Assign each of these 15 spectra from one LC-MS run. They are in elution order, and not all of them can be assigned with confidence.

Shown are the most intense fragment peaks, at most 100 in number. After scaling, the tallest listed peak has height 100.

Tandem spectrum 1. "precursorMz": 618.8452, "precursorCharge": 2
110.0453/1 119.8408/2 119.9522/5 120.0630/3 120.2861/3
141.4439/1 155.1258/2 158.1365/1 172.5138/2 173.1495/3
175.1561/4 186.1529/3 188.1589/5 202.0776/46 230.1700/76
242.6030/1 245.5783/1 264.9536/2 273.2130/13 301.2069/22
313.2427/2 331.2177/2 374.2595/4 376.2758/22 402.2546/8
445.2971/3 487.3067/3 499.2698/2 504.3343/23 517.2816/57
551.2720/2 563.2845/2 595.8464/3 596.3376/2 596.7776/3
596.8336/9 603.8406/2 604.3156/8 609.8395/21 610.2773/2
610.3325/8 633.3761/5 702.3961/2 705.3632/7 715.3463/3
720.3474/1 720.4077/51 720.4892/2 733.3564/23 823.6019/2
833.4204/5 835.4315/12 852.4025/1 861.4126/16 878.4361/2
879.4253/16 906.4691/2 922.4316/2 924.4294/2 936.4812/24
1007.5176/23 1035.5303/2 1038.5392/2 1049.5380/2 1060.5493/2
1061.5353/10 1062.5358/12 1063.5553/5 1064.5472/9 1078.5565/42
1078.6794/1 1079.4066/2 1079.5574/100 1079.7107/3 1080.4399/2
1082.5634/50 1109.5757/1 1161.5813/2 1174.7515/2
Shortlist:
#1 [+229.1629]-ATDSEQK[+229.1629] (prob. 0.95)
Precursor mass error: -0.4 ppm
Fragment ions:
ion	m/z
y1	376.2758
y2	504.3343
y3	633.3761
y4	720.4077
y5	835.4315
y6	936.4812
b1	301.2069
b2	402.2546
b3	517.2816
b4	604.3156
b5	733.3564
b6	861.4126
y2-NH3	487.3067
y4-H2O	702.3961
b3-H2O	499.2698
b5-H2O	715.3463
a1	273.2130
a2	374.2595
a5	705.3632
a6	833.4204
precursor-H2O 2+	609.8395
precursor-NH3 2+	610.3325
cleaved tag	230.1700

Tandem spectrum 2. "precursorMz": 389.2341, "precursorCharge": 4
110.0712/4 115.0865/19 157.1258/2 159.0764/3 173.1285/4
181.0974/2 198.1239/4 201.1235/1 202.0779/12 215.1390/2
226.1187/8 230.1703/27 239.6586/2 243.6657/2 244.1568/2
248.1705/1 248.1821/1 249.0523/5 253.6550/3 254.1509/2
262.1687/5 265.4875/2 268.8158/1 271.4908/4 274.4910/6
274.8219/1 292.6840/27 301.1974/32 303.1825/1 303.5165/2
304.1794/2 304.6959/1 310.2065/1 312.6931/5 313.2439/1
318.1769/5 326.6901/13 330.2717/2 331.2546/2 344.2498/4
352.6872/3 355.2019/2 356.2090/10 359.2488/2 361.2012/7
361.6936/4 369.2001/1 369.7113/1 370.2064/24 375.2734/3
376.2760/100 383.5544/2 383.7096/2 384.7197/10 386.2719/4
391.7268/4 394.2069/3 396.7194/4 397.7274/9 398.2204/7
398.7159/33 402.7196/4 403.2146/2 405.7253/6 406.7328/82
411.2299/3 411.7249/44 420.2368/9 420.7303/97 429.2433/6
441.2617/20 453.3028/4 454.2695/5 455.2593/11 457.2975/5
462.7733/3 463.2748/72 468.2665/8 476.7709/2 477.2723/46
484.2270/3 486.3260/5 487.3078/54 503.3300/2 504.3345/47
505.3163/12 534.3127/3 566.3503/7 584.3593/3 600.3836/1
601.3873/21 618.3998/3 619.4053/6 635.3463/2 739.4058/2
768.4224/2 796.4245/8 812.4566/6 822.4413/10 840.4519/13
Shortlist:
#1 [+229.1629]-RHESTIPQK[+229.1629] (prob. 0.99)
Precursor mass error: -1.2 ppm
Fragment ions:
ion	m/z
y1	376.2760
y2	504.3345
y3	601.3873
y3 2+	301.1974
b1	386.2719
b2 2+	262.1687
b3 2+	326.6901
b4	739.4058
b4 2+	370.2064
b5	840.4519
b5 2+	420.7303
b6 2+	477.2723
y1-NH3	359.2488
y2-H2O	486.3260
y2-NH3	487.3078
y2-NH3 2+	244.1568
y3-NH3	584.3593
y3-NH3 2+	292.6840
b2-H2O	505.3163
b2-NH3 2+	253.6550
b3-NH3	635.3463
b3-NH3 2+	318.1769
b4-H2O 2+	361.2012
b4-NH3 2+	361.6936
b5-H2O	822.4413
b5-H2O 2+	411.7249
b6-H2O 2+	468.2665
a5	812.4566
internal PQ-CO	198.1239
internal TI	215.1390
internal PQ	226.1187
immonium H	110.0712
cleaved tag	230.1703

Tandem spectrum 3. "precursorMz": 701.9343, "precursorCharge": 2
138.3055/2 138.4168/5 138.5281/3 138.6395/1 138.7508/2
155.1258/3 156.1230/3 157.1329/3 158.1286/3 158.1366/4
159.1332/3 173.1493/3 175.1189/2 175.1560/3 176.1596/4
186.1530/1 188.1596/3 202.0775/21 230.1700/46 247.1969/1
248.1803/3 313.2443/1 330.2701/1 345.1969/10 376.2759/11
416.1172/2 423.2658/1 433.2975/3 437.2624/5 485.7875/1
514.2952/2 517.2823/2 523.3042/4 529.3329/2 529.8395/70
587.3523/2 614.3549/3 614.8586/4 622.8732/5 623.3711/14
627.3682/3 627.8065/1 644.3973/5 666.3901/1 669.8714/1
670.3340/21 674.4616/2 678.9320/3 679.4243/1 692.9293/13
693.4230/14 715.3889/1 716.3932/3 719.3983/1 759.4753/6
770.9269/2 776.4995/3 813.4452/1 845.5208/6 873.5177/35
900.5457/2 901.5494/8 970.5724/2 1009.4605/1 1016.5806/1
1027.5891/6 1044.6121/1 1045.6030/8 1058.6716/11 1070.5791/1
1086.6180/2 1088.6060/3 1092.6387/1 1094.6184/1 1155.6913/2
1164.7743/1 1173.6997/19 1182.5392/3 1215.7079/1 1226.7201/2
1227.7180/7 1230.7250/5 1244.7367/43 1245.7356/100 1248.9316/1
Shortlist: no reliable match

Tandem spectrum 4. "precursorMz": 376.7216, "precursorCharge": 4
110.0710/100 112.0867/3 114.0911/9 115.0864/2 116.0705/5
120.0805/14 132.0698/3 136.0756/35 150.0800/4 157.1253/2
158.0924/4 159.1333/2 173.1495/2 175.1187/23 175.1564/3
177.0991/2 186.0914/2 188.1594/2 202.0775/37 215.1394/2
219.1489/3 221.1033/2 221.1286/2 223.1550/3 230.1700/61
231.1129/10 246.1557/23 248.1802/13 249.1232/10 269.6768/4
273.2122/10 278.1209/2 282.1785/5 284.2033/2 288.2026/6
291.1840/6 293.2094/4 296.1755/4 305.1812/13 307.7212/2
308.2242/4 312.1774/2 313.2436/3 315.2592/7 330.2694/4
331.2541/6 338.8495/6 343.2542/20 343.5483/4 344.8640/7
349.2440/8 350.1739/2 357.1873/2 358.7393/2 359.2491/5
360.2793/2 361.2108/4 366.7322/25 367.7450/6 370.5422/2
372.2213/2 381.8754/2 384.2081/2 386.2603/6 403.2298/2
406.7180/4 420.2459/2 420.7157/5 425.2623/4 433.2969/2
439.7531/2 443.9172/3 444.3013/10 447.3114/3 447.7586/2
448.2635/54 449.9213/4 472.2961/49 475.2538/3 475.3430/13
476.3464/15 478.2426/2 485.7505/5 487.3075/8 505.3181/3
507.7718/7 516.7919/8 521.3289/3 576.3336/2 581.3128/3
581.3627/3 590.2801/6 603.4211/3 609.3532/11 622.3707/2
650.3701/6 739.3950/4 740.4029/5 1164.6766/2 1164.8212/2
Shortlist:
#1 [+229.1629]-LEHYK[+229.1629]EAR (prob. 0.80)
#2 something else (prob. 0.20)
Fragment ions:
ion	m/z
y1	175.1187
y2	246.1557
y4 2+	366.7322
y5 2+	448.2635
y6 2+	516.7919
y6 3+	344.8640
y7 2+	581.3128
b1	343.2542
b2	472.2961
b3	609.3532
b3 2+	305.1812
b6 3+	420.2459
y1-NH3	158.0924
y3-H2O	357.1873
y5-NH3 2+	439.7531
b3-H2O 2+	296.1755
a1	315.2592
a2	444.3013
a3	581.3627
precursor-H2O 4+	372.2213
internal K[+229.1629]E	487.3075
internal YK[+229.1629]	521.3289
internal YK[+229.1629]E	650.3701
immonium H	110.0710
immonium R-NH3	112.0867
immonium Y	136.0756
cleaved tag	230.1700

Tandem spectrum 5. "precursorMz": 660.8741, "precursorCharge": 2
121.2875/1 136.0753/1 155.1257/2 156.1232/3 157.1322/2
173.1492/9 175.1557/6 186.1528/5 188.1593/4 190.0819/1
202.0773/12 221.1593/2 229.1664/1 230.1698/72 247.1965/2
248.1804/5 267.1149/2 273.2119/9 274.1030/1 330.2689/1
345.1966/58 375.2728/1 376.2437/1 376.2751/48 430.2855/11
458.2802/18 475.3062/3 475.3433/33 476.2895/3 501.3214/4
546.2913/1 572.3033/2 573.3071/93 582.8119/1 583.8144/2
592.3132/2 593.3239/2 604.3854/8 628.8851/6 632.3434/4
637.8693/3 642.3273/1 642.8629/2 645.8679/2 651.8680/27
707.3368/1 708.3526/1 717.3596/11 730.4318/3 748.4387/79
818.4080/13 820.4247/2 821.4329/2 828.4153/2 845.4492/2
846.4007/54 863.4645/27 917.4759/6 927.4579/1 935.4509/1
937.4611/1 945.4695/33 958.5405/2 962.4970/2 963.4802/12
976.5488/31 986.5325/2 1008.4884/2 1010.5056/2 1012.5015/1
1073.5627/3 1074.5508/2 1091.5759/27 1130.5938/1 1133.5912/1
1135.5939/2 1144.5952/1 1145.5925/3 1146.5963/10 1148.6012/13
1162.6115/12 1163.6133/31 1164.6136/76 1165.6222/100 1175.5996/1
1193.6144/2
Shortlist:
#1 [+229.1629]-DLDSGEVK[+229.1629] (prob. 0.80)
#2 something else (prob. 0.20)
Fragment ions:
ion	m/z
y1	376.2751
y2	475.3433
y3	604.3854
y5	748.4387
y6	863.4645
y7	976.5488
b1	345.1966
b2	458.2802
b3	573.3071
b5	717.3596
b6	846.4007
b7	945.4695
y5-H2O	730.4318
y6-H2O	845.4492
y7-H2O	958.5405
b4-H2O	642.3273
b7-H2O	927.4579
a2	430.2855
a6	818.4080
a7	917.4759
precursor-H2O 2+	651.8680
internal SGE	274.1030
cleaved tag	230.1698

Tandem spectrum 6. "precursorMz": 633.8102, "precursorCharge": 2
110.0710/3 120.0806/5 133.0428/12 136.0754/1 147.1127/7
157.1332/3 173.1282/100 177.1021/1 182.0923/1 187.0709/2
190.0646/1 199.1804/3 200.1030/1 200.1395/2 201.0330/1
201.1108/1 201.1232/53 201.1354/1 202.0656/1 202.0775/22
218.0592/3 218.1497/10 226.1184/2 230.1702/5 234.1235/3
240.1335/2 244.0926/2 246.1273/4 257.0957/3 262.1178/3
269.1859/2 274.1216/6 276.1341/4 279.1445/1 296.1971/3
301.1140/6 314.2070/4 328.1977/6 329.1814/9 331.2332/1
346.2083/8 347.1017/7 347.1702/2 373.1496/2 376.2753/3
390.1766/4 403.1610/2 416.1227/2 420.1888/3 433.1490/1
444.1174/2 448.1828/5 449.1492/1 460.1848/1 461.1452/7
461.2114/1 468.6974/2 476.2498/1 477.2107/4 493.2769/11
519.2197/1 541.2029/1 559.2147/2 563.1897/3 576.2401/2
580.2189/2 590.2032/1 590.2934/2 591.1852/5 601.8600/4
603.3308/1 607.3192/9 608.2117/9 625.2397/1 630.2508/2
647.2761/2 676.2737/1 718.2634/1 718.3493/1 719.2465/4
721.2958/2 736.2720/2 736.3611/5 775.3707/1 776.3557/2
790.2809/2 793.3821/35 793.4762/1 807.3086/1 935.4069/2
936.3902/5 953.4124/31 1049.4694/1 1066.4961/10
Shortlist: no peptide assigned

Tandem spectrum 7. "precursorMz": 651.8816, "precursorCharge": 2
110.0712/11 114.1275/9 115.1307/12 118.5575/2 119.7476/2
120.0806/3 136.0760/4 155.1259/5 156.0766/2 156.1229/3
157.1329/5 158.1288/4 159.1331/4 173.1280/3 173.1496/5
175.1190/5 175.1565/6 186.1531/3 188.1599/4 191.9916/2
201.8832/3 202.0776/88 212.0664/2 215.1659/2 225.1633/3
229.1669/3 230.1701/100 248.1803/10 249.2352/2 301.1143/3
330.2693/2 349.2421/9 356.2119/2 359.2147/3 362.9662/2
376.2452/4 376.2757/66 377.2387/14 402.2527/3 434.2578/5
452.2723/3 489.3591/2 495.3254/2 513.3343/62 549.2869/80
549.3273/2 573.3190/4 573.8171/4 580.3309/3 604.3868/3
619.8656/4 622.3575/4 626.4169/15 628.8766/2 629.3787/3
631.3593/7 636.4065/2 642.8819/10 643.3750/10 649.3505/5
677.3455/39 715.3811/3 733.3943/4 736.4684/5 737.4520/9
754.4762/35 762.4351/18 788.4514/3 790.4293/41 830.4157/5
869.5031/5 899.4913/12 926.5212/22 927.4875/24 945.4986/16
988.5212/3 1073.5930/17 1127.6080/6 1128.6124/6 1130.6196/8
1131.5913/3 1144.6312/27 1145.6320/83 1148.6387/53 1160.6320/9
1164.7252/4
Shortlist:
#1 [+229.1629]-FGENIHK[+229.1629] (prob. 0.35)
#2 something else (prob. 0.65)
Fragment ions:
ion	m/z
y1	376.2757
y2	513.3343
y3	626.4169
y5	869.5031
y6	926.5212
b1	377.2387
b2	434.2578
b4	677.3455
b5	790.4293
b6	927.4875
y2-H2O	495.3254
a1	349.2421
a4	649.3505
a5	762.4351
a6	899.4913
precursor-H2O 2+	642.8819
internal GEN	301.1143
immonium H	110.0712
immonium F	120.0806
cleaved tag	230.1701

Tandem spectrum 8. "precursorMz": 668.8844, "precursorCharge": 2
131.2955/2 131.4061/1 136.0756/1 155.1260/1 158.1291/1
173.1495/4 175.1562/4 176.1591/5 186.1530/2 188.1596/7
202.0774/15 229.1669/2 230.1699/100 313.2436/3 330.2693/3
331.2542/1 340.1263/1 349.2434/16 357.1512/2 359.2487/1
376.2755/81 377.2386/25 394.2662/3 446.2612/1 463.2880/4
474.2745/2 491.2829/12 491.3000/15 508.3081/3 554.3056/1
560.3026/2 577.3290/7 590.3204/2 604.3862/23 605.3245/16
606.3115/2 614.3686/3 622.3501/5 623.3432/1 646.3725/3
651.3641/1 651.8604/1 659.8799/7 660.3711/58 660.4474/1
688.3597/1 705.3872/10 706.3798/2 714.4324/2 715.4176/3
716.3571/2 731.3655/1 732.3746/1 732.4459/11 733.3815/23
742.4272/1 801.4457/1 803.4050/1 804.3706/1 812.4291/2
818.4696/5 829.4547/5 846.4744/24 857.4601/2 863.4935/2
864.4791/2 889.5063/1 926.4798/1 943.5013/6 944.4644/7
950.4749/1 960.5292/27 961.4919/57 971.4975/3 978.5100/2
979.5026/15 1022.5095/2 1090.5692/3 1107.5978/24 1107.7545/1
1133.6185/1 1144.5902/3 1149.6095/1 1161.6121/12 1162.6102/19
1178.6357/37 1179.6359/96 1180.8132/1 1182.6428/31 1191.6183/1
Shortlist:
#1 [+229.1629]-FNNQLDK[+229.1629] (prob. 0.90)
Precursor mass error: -0.7 ppm
Fragment ions:
ion	m/z
y1	376.2755
y2	491.3000
y3	604.3862
y4	732.4459
y6	960.5292
b1	377.2386
b2	491.2829
b3	605.3245
b4	733.3815
b5	846.4744
b6	961.4919
y1-NH3	359.2487
y2-NH3	474.2745
y4-H2O	714.4324
y4-NH3	715.4176
b4-NH3	716.3571
b6-NH3	944.4644
a1	349.2434
a2	463.2880
a3	577.3290
a4	705.3872
a5	818.4696
precursor-H2O 2+	659.8799
precursor-NH3 2+	660.3711
internal NNQ	357.1512
cleaved tag	230.1699

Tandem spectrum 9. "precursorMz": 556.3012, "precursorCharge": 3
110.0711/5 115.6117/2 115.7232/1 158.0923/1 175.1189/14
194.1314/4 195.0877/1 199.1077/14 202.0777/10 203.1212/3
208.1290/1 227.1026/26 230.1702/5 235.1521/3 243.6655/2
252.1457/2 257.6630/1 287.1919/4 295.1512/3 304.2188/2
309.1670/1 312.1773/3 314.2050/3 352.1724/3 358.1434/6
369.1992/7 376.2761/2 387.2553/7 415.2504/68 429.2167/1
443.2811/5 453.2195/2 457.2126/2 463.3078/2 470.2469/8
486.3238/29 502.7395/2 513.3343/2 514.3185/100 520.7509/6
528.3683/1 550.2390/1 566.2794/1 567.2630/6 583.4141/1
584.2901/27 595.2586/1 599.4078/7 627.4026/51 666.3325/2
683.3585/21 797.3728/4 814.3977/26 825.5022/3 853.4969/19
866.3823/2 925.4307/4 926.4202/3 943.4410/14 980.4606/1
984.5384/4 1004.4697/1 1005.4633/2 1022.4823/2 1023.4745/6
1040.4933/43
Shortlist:
#1 [+229.1629]-GQVLPEMVNTGHR (prob. 0.99)
Precursor mass error: -0.4 ppm
Fragment ions:
ion	m/z
y1	175.1189
y2	312.1773
y3	369.1992
y4	470.2469
y5	584.2901
y6	683.3585
y7	814.3977
y8	943.4410
y9	1040.4933
y9 2+	520.7509
b1	287.1919
b2	415.2504
b3	514.3185
b4	627.4026
b6	853.4969
b7	984.5384
y1-NH3	158.0923
y2-NH3	295.1512
y3-NH3	352.1724
y4-NH3	453.2195
y5-H2O	566.2794
y5-NH3	567.2630
y6-NH3	666.3325
y7-NH3	797.3728
y8-H2O	925.4307
y8-NH3	926.4202
y9-H2O	1022.4823
y9-NH3	1023.4745
a2	387.2553
a3	486.3238
a4	599.4078
a6	825.5022
internal GH	195.0877
internal PE-CO	199.1077
internal PE	227.1026
internal PEM	358.1434
internal PEMV	457.2126
immonium H	110.0711
cleaved tag	230.1702

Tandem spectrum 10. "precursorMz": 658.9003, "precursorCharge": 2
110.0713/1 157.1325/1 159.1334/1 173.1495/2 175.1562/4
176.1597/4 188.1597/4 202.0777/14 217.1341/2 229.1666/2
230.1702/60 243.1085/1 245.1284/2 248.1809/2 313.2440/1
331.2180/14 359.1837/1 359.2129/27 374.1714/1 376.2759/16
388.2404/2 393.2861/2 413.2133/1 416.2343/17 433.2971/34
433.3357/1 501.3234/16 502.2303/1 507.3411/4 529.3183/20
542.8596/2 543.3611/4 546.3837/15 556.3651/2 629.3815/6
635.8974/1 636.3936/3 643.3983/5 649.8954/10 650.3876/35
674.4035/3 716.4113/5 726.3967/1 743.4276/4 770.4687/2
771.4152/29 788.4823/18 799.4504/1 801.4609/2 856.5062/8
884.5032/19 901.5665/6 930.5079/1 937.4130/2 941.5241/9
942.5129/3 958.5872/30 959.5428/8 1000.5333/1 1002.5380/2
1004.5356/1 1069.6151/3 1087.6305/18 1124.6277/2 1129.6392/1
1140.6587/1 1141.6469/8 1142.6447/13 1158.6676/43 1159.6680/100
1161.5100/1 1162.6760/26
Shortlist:
#1 [+229.1629]-EGLQNLGK[+229.1629] (prob. 0.75)
#2 something else (prob. 0.25)
Fragment ions:
ion	m/z
y1	376.2759
y2	433.2971
y3	546.3837
y5	788.4823
y6	901.5665
y7	958.5872
b1	359.2129
b2	416.2343
b3	529.3183
b5	771.4152
b6	884.5032
b7	941.5241
y4-NH3	643.3983
a1	331.2180
a2	388.2404
a3	501.3234
a5	743.4276
a6	856.5062
precursor-H2O 2+	649.8954
precursor-NH3 2+	650.3876
internal QN	243.1085
internal GLQN	413.2133
cleaved tag	230.1702

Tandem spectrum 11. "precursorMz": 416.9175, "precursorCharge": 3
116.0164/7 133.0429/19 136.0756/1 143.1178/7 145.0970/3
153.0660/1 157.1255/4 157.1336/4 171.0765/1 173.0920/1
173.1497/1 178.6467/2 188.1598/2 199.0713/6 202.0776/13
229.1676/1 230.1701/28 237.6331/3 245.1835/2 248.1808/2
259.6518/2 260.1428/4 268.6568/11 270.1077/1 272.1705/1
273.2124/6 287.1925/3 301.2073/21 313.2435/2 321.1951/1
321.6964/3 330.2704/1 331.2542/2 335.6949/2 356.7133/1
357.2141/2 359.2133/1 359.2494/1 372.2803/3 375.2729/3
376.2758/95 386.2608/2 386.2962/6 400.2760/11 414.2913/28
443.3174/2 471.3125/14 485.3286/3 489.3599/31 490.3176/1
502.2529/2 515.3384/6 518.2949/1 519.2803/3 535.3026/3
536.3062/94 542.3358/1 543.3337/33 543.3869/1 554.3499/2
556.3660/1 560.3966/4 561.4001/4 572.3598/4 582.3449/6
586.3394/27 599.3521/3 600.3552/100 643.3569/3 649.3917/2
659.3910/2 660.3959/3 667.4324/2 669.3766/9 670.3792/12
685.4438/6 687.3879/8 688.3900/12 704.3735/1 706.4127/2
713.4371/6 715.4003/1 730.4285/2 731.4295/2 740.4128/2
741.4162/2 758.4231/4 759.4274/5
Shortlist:
#1 [+229.1629]-ALEGIC[+57.0215]K[+229.1629] (prob. 0.90)
Precursor mass error: -0.5 ppm
Fragment ions:
ion	m/z
y1	376.2758
y2	536.3062
y2 2+	268.6568
y3	649.3917
y4	706.4127
b1	301.2073
b2	414.2913
b3	543.3337
b4	600.3552
b5	713.4371
y1-NH3	359.2494
y2-H2O	518.2949
y2-NH3	519.2803
y2-NH3 2+	260.1428
b4-H2O	582.3449
a1	273.2124
a2	386.2962
a3	515.3384
a4	572.3598
a5	685.4438
immonium C(cam)	133.0429
cleaved tag	230.1701

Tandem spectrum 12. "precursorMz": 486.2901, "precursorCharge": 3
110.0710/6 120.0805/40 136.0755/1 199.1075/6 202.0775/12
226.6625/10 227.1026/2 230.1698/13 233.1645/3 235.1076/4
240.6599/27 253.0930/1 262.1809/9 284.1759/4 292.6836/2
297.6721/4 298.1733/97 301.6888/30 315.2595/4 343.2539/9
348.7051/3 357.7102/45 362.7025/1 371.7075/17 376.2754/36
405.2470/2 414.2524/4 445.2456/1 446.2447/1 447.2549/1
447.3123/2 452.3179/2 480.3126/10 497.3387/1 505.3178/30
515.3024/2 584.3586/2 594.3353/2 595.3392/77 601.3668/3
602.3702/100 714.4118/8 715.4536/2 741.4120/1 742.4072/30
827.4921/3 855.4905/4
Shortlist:
#1 [+229.1629]-LHDFIPEK[+229.1629] (prob. 0.99)
Precursor mass error: -0.5 ppm
Fragment ions:
ion	m/z
y1	376.2754
y2	505.3178
y3	602.3702
y3 2+	301.6888
y4	715.4536
b1	343.2539
b2	480.3126
b2 2+	240.6599
b3	595.3392
b3 2+	298.1733
b4	742.4072
b4 2+	371.7075
b5	855.4905
y3-H2O	584.3586
y3-H2O 2+	292.6836
b4-H2O 2+	362.7025
a1	315.2595
a2	452.3179
a4	714.4118
a5	827.4921
internal PE-CO	199.1075
internal PE	227.1026
internal HD	253.0930
immonium H	110.0710
immonium F	120.0805
cleaved tag	230.1698

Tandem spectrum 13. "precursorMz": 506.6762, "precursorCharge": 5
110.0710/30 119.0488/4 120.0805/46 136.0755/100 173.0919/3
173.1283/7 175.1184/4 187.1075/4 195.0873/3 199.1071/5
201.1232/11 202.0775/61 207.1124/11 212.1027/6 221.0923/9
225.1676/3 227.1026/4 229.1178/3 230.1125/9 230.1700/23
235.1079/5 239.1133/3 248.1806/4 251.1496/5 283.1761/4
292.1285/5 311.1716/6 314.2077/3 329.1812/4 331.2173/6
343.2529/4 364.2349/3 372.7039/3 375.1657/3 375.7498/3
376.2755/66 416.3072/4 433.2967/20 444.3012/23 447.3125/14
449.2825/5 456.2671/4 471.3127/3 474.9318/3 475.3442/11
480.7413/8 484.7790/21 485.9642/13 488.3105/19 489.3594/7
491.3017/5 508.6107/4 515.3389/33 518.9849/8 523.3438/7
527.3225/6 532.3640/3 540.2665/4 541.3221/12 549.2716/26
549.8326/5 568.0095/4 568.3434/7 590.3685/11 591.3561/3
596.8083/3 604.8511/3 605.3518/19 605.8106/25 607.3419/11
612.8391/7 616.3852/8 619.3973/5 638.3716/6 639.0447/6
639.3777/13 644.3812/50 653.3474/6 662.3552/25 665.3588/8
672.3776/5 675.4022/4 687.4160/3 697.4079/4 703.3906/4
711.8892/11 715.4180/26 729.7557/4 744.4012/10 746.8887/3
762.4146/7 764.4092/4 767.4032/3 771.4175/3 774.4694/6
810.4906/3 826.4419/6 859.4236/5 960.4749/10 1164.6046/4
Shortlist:
#1 [+229.1629]-K[+229.1629]YFESSEYASQIDFK[+229.1629] (prob. 0.35)
#2 something else (prob. 0.65)
Fragment ions:
ion	m/z
y1	376.2755
y2	523.3438
y3	638.3716
b2 2+	375.7498
b3 2+	449.2825
b7 2+	665.3588
b8 2+	746.8887
y3-NH3 2+	311.1716
internal SQI	329.1812
immonium F	120.0805
immonium Y	136.0755
cleaved tag	230.1700

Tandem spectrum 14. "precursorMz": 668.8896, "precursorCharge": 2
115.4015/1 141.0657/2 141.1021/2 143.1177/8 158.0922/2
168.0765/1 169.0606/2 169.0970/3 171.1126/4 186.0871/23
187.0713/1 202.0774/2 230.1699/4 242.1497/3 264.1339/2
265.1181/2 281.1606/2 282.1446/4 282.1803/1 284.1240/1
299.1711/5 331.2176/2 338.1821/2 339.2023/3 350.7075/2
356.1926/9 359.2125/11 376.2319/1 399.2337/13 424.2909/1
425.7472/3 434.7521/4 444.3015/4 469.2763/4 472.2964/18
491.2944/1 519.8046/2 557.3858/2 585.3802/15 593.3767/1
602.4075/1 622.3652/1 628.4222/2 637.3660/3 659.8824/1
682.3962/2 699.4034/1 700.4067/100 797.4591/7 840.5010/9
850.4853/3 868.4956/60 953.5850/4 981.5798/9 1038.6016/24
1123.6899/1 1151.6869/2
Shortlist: no reliable match

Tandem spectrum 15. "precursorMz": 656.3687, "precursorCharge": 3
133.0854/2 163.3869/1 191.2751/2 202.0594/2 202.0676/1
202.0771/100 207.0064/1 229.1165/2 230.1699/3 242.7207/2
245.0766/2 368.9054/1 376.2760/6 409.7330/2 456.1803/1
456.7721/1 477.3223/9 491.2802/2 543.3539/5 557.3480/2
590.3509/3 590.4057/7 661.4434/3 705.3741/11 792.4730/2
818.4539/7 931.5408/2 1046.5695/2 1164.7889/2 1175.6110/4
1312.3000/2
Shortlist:
#1 [+229.1629]-NFVDILDEMAITK[+229.1629] (prob. 0.99)
Precursor mass error: -0.4 ppm
Fragment ions:
ion	m/z
y1	376.2760
y2	477.3223
y3	590.4057
y4	661.4434
b2	491.2802
b3	590.3509
b4	705.3741
b5	818.4539
b6	931.5408
b7	1046.5695
b8	1175.6110
cleaved tag	230.1699

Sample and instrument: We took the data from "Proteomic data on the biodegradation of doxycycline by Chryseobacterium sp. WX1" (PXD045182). Organism of origin: Chryseobacterium sp. P567. Protease used: trypsin. The instrument was Orbitrap Exploris 480, and the fragmentation method was HCD.